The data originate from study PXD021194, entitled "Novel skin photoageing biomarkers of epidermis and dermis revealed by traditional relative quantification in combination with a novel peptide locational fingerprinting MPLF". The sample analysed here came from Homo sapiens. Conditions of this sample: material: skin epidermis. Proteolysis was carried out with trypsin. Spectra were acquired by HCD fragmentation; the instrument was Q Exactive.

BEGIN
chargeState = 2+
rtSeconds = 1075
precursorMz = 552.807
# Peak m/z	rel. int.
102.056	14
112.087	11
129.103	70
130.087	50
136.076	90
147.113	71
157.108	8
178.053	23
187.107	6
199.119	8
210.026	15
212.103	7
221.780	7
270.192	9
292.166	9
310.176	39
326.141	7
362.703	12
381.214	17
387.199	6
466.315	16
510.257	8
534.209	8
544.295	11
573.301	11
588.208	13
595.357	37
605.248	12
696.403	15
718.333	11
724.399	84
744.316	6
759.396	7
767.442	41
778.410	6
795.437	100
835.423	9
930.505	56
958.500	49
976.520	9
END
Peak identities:
  102.056 Imm-E
  112.087 Imm-R-NH3
  129.103 y1-H2O+
  130.087 y1-NH3+
  136.076 Imm-Y
  147.113 y1+
  270.192 b2+
  292.166 y2-H2O+
  310.176 y2+
  362.703 b6++
  381.214 y3+
  466.315 b4+
  510.257 y4+
  544.295 p-NH3++
  595.357 b5+
  696.403 a6+
  724.399 b6+
  767.442 a7+
  778.410 b7-NH3+
  795.437 b7+
  835.423 y7+
  930.505 a8+
  958.500 b8+
Match: RLPVEEAYK
Probability: 0.99
Mods: none
Molecular formula: C50H81N13O15
Intensity explained: 83%
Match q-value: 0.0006
Observed mass: 1103.599 Da
Residues the ladder does not order: R1-L2, P3-V4